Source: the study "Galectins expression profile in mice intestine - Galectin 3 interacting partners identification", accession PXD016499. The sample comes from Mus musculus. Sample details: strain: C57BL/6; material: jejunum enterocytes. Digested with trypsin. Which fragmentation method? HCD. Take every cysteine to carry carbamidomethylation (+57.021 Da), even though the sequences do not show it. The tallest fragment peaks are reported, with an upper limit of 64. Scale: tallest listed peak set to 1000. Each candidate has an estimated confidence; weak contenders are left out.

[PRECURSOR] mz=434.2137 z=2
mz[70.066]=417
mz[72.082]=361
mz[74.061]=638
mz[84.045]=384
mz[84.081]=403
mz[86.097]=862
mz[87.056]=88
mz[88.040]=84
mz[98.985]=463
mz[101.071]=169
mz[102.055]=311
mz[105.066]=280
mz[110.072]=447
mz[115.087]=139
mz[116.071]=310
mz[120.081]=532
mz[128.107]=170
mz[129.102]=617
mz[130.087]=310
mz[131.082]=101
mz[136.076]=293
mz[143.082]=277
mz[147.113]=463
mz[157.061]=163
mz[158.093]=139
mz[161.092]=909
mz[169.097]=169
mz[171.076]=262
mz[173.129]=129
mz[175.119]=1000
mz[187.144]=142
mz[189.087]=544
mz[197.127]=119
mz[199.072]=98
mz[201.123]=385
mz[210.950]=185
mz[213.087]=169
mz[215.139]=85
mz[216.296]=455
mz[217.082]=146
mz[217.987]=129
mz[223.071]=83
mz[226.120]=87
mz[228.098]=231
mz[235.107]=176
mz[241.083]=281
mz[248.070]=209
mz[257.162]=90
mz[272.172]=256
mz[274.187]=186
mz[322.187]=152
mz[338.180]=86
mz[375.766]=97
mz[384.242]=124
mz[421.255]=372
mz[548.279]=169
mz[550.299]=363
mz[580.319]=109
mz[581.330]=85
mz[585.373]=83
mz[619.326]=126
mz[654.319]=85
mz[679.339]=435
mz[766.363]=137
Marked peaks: 175.12 (y1 +R), 274.19 (y2 +V), 421.26 (y3 +F), 550.30 (y4 +E), 679.34 (y5 +E), 766.36 (y6 +S), 189.09 (b2 +TS), 158.09 (y1-NH3), 257.16 (y2-NH3), 171.08 (b2-H2O), 74.06 (a1), 161.09 (a2), 72.08 (imm V), 84.05 (imm E-H2O), 102.06 (imm E), 120.08 (imm F)
Assignment: TSEEFVR
Match confidence: 0.99
Also possible: none
Modified residues: none | Formula: C37H58N10O14 | Share of listed intensity explained: 38% | Backbone bonds with an ion: 6 of 6 | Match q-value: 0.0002 | From protein: Lipopolysaccharide-responsive and beige-like anchor protein (Lrba, Q9ESE1) | Residues: 2392-2398 | Taxon: Mus musculus | Observed mass: 866.413 Da